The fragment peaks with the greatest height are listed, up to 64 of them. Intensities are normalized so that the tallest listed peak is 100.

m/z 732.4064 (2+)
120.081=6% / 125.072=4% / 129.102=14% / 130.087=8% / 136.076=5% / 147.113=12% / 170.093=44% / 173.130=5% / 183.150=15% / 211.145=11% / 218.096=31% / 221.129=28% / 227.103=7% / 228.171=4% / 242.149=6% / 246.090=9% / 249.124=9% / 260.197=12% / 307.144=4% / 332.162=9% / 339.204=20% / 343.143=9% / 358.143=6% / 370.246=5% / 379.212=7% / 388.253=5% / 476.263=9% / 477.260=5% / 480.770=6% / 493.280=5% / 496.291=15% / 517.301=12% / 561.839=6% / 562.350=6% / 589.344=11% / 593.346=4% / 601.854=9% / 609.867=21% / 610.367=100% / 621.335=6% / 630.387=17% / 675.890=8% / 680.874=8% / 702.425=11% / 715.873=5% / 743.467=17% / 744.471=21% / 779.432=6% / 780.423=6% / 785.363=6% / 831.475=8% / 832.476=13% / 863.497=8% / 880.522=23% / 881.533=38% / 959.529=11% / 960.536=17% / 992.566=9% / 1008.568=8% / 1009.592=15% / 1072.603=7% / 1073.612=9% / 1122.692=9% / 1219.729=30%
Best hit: NMPLQHLLEQIK (almost certain)
Monoisotopic mass: 1462.7966 Da | Protein's organism: Homo sapiens | Precursor neutral mass: 1462.798 Da | Residues whose order the peaks leave open: N1-M2
What each peak is: 129.102 y1-H2O+; 130.087 y1-NH3+; 147.113 y1+; 218.096 a2+; 246.090 b2+; 260.197 y2+; 339.204 internal PLQ; 343.143 b3+; 370.246 y3-H2O+; 379.212 internal LQH; 388.253 y3+; 476.263 internal PLQH; 493.280 internal HLLE; 496.291 y8-NH3++; 517.301 y4+; 589.344 internal PLQHL; 609.867 y10++; 630.387 y5+; 702.425 internal PLQHLL; 743.467 y6+; 863.497 y7-NH3+; 880.522 y7+; 1008.568 y8+

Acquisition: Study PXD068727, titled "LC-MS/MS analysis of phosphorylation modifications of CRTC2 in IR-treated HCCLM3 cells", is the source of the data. Species sampled: Homo sapiens. The sample: strain: HCCLM3; material: cells; treatment: ionizing irradiation; extract: CRTC2 pull-down, tryptic digest. Protease for the digest: trypsin. The measurements used Orbitrap Eclipse as the mass spectrometer and HCD for fragmentation.